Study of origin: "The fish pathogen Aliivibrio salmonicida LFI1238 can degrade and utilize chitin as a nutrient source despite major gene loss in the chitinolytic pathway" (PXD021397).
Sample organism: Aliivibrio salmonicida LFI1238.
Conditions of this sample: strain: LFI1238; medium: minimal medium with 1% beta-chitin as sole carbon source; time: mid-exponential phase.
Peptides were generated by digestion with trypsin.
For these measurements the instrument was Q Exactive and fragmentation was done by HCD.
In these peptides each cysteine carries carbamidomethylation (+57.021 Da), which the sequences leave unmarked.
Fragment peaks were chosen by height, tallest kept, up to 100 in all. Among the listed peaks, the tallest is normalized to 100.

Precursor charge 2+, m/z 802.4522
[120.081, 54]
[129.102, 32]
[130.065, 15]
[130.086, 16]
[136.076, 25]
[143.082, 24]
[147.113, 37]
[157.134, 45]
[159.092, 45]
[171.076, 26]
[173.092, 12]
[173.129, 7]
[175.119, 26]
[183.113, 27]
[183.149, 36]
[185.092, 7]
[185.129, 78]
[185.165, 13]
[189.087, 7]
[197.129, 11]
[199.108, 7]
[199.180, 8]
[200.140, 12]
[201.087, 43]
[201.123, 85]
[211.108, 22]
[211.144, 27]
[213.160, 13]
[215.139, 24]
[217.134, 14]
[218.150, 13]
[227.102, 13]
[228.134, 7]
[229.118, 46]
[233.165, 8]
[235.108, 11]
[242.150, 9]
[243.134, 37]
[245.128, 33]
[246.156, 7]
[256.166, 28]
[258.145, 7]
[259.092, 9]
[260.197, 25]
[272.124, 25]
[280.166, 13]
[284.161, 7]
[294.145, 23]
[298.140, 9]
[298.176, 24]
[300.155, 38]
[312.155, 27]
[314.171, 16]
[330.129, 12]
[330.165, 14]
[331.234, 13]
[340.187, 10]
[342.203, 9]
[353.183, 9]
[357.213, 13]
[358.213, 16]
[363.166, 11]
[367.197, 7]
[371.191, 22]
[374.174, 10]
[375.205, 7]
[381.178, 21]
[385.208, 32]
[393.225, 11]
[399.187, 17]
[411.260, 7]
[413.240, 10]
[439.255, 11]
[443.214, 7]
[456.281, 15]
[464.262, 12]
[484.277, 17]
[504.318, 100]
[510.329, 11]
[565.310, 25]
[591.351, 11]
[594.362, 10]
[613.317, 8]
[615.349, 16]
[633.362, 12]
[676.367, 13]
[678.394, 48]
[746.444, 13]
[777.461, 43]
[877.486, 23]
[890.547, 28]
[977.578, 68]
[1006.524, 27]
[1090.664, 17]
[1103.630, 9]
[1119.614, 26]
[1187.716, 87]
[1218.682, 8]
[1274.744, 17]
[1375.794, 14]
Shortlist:
  EVTSPLSLVITAFAR (prob. 90%)
Modifications: none
Monoisotopic mass: 1602.8981 Da
Matched intensity: 34%
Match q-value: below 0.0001
Species: Aliivibrio salmonicida
Order taken from the database: E1-V2
Ions assigned:
imm F: 120.08
y1: 175.12
a2: 201.12
b2-18: 211.11
b2: 229.12
y2: 246.16
int SPL-18: 280.17
int SPL: 298.18
b3-18: 312.16
b3: 330.17
y3: 393.23
b4-18: 399.19
int PLSL: 411.26
y4: 464.26
int PLSLV: 510.33
y5: 565.31
y11^2+: 594.36
y6: 678.39
y7: 777.46
y8: 890.55
y9: 977.58
y10: 1090.66
y11: 1187.72
y12: 1274.74
y13: 1375.79
Likely interfering peptide: LAAEVLEMIEPFIK [z=2] - y1 147.11, b2 185.13, b3 256.17, y2 260.20, b4 385.21, b5 484.28, y4 504.32, y5 633.36, y6 746.44, y7 877.49, y8 1006.52, y9 1119.61, y10 1218.68